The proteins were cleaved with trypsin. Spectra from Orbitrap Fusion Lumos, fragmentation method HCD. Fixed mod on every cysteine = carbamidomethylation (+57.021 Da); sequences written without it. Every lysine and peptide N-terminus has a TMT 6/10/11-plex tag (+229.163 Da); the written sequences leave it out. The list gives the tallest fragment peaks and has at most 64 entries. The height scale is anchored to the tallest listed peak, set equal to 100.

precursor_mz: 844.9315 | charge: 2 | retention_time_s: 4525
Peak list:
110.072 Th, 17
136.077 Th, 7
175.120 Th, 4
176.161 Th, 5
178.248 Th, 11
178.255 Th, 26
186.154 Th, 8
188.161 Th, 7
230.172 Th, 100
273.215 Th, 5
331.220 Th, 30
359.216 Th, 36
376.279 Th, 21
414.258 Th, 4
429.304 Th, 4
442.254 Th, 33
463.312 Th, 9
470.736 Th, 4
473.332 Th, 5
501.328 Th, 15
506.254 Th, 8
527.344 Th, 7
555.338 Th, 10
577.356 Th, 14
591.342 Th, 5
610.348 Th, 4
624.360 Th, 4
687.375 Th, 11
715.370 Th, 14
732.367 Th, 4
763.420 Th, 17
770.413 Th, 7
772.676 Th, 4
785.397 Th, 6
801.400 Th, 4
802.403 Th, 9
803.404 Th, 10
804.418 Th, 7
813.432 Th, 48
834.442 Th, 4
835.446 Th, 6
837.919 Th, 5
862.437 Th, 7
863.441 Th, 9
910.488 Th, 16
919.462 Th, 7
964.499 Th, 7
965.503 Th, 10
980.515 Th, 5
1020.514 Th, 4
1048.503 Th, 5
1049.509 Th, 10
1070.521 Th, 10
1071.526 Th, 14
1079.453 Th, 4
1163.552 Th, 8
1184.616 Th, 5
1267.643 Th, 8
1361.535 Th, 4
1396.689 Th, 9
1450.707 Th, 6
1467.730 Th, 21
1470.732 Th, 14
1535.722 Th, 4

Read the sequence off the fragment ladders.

From precursor m/z 844.9315 and charge 2+, the neutral mass comes to 1687.848 Da.

From a start of water plus a proton (19.018), the y ions read from the C-terminal end:
y1 376.279: +357.261 = K(+229.16)
y2 463.312: +87.033 = S
y3 577.356: +114.044 = N
y? 763.420: +186.064 = a gap (could be W, or A + D, or E + G, in either order)
y? 910.488: +147.068 = F
y? 1070.521: +160.033 = C(+57.02)
Difference between MH+ and the last y ion: 618.33 = a stretch that the mass alone does not identify

Start at 1.007 (a proton) and follow the b series from the N-terminus:
b1 359.216: +358.209 = E with the terminal +229.16
b2 506.254: +147.038 = M(+15.99)

Between the cleavages of b 506.254 and y 1070.521, by the precursor mass: 113.09 = L/I

These steps get as far as EM(+15.99)LCF[186.064]NSK, leaving the gaps open. Any L could be I.

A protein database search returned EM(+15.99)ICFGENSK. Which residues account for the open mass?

The gap of 186.064 is GE, calculated 186.064.
Its calculated mass is 1687.832 Da, and the precursor gives 1687.848.

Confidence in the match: 99%
Ion assignments: 230.172 = tag ion, 331.220 = a1, 359.216 = b1, 376.279 = y1, 442.254 = b2-CH4SO, 463.312 = y2, 506.254 = b2, 555.338 = b3-CH4SO, 577.356 = y3, 591.342 = a3, 715.370 = b4-CH4SO, 763.420 = y5, 862.437 = b5-CH4SO, 910.488 = y6, 919.462 = b6-CH4SO, 1048.503 = b7-CH4SO, 1070.521 = y7